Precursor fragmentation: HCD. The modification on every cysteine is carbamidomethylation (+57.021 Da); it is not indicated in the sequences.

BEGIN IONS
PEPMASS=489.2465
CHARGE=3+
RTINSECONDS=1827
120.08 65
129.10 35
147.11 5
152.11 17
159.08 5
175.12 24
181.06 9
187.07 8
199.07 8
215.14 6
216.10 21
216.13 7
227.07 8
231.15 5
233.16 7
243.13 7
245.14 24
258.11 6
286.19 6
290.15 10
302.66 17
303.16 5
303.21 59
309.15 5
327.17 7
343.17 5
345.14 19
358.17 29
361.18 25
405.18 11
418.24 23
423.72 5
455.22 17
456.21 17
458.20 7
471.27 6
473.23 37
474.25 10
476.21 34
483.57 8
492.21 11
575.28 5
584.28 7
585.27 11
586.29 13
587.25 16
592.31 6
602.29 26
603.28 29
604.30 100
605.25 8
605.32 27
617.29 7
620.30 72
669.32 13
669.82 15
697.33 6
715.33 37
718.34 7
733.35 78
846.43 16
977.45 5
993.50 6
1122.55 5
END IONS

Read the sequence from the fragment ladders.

The precursor is at m/z 489.2465, its charge is 3+, and its neutral mass is 1464.718 Da.

Start at 19.018 (water plus a proton) and follow the y series from the C-terminus:
y1 147.11: +128.09 = K
y2 303.21: +156.10 = R
y3 418.24: +115.03 = D
y 604.30: +186.06 = a gap consistent with W, or A + D, or E + G
y 733.35: +129.05 = E
y 846.43: +113.08 = L/I
y 993.50: +147.07 = F
y 1122.55: +129.05 = E
From the final y ion to the full peptide (MH+): 343.17 = a gap that this step does not resolve

b series, read from the N-terminus, beginning at a proton (1.007):
b2 216.13: +215.12 = a gap consistent with K + S
b4 473.23: +257.10 = a gap consistent with A + W, or C(+57.02) + P, or E + Q
b5 620.30: +147.07 = F
b 977.45: +357.15 = a gap that this step does not resolve

The complement of y 1122.55 lies 128.05 from b 216.13: Q
The complement of y 604.30 lies 115.02 from b 977.45: D
The complement of y 418.24 lies 71.04 from b 977.45: A

Partial sequence: [215.12]QEFLEDADRK. Read L as L or I.

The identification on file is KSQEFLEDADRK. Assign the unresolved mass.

- KS: calculated 215.127, observed 215.12
The peptide's calculated mass is 1464.721 Da.

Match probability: 99%
Interpreted peaks:
604.30	y5
733.35	y6
620.30	b5
120.08	imm. F
303.21	y2
715.33	y6-H2O
473.23	b4
129.10	y1-H2O
358.17	y6-H2O 2+
603.28	b5-NH3
602.29	b5-H2O
245.14	y4 2+
418.24	y3
216.10	int(SQ)
345.14	int(SQE)
456.21	b4-NH3
302.66	y5 2+
152.11	y2 2+
455.22	b4-H2O
846.43	y7
669.82	y11 2+ isotope
586.29	y5-H2O
669.32	y11 2+
492.21	int(SQEF)
405.18	int(QEF)
187.07	int(DA)
483.57	precursor-NH3 3+
243.13	int(LE)
458.20	int(DADR)
216.13	b2
617.29	y10-NH3 2+
327.17	b3-NH3
215.14	int(LE-CO)
993.50	y8
286.19	y2-NH3
592.31	a5
258.11	int(QE)
471.27	y4-H2O
159.08	int(DA-CO)
147.11	y1
1122.55	y9
343.17	int(ADR)
977.45	b8
423.72	y7 2+